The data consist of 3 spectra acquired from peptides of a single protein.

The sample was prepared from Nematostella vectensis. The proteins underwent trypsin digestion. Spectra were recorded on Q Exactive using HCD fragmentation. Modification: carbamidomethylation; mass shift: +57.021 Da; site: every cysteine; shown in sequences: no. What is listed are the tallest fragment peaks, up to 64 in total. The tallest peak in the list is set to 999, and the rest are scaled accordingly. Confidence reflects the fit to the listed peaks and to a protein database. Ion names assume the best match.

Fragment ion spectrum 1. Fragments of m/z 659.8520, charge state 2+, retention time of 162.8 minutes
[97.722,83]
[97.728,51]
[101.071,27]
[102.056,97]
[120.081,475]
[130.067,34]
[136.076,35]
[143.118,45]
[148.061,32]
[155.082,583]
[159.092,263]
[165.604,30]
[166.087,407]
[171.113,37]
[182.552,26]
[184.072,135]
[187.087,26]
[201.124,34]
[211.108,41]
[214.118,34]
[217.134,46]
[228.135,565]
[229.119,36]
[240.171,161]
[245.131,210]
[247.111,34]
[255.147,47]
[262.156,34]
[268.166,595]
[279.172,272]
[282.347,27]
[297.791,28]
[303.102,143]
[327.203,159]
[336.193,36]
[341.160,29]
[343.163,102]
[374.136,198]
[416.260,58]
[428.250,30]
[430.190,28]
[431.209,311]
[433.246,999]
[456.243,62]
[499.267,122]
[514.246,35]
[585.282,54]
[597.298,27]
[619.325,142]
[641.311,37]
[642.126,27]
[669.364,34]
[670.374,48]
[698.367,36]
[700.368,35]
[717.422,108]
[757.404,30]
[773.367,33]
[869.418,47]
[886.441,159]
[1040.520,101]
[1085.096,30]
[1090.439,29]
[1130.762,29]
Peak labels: 166.09 [y1 +F] | 279.17 [y2 +L] | 336.19 [y3 +G] | 433.25 [y4 +P] | 619.33 [y5 +W] | 228.14 [b2 +IN] | 327.20 [b3 +V] | 456.24 [b4 +E] | 700.37 [b6 +PF] | 886.44 [b7 +W] | 1040.52 [b9 +PG] | 211.11 [b2-NH3] | 869.42 [b7-NH3] | 428.25 [a4] | 143.12 [int(GL-CO)] | 155.08 [int(PG)] | 171.11 [int(GL)] | 201.12 [int(VE-CO)] | 214.12 [int(NV)] | 217.13 [int(PF-CO)] | 229.12 [int(VE)] | 245.13 [int(PF)] | 268.17 [int(PGL)] | 341.16 [int(WPG)] | 343.16 [int(NVE)] | 431.21 [int(PFW)] | 585.28 [int(PFWPG)] | 698.37 [int(PFWPGL)] | 102.06 [E immonium] | 120.08 [F immonium] | 159.09 [W immonium]
Best hit: INVEPFWPGLF, near certain

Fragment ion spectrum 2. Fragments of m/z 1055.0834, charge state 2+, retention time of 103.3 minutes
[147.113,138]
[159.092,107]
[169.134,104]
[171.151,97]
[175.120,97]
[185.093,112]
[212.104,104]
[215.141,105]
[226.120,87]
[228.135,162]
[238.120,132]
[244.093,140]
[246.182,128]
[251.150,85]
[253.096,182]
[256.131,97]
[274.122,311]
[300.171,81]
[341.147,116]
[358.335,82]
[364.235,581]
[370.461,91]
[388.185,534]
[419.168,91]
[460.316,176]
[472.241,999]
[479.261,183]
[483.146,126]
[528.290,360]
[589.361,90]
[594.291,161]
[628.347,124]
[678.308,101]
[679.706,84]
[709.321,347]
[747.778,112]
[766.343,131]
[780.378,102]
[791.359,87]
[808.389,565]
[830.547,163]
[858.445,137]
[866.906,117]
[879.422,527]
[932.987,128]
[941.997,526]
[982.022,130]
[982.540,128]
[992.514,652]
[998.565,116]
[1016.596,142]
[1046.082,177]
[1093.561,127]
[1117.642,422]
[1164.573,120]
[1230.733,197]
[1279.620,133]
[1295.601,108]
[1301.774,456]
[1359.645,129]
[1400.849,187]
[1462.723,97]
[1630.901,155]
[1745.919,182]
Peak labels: 147.11 [y1 +K] | 246.18 [y2 +V] | 460.32 [y4 +TL] | 589.36 [y5 +E] | 830.55 [y7 +KI] | 1016.60 [y9 +AD] | 1117.64 [y10 +T] | 1230.73 [y11 +I] | 1301.77 [y12 +A] | 1400.85 [y13 +V] | 1630.90 [y15 +DD] | 1745.92 [y16 +D] | 942.00 [y17++ +H] | 364.24 [b3 +ILH] | 479.26 [b4 +D] | 594.29 [b5 +D] | 709.32 [b6 +D] | 808.39 [b7 +V] | 879.42 [b8 +A] | 992.51 [b9 +I] | 1093.56 [b10 +T] | 1164.57 [b11 +A] | 1279.62 [b12 +D] | 982.02 [b18++] | 932.99 [y17-H2O++] | 1046.08 [prec-H2O++] | 215.14 [int(IT)] | 251.15 [int(LH)] | 253.10 [int(HD)] | 483.15 [int(HDDD)]
Best hit: ILHDDDVAITADKIETLVK, near certain

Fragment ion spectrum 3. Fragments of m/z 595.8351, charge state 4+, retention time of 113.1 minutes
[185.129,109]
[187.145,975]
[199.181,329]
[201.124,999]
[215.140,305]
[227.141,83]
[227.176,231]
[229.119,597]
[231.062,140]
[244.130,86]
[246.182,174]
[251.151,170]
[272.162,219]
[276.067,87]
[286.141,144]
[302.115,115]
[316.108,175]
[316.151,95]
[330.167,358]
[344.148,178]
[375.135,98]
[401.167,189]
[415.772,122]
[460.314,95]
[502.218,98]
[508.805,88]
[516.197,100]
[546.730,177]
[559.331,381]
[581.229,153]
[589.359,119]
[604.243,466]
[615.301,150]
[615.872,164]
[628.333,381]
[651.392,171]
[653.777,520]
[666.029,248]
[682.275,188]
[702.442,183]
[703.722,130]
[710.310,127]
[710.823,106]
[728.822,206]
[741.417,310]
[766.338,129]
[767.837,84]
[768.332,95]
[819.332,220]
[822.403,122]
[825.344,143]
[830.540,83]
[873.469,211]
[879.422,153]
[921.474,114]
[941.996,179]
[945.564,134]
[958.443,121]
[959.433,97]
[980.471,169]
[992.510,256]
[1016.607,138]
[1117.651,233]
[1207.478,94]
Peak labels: 246.18 [y2 +VK] | 460.31 [y4 +TL] | 589.36 [y5 +E] | 702.44 [y6 +I] | 830.54 [y7 +K] | 415.77 [y7++] | 945.56 [y8 +D] | 1016.61 [y9 +A] | 508.81 [y9++] | 1117.65 [y10 +T] | 559.33 [y10++] | 615.87 [y11++ +I] | 651.39 [y12++ +A] | 873.47 [y16++] | 942.00 [y17++ +H] | 628.33 [y17+++] | 666.03 [y18+++ +L] | 703.72 [y19+++ +I] | 741.42 [y20+++ +L] | 272.16 [b3 +SAL] | 980.47 [b9] | 286.14 [int(DVA)] | 401.17 [int(DDVA)]
Best hit: SALILHDDDVAITADKIETLVK, near certain

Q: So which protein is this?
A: Large ribosomal subunit protein P1 (NEMVEDRAFT_v1g186829, A7S837).

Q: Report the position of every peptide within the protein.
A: SALILHDDDVAITADKIETLVK (12-33), ILHDDDVAITADKIETLVK (15-33), INVEPFWPGLF (37-47).

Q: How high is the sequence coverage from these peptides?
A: The covered part amounts to 33 of 110 residues (30%).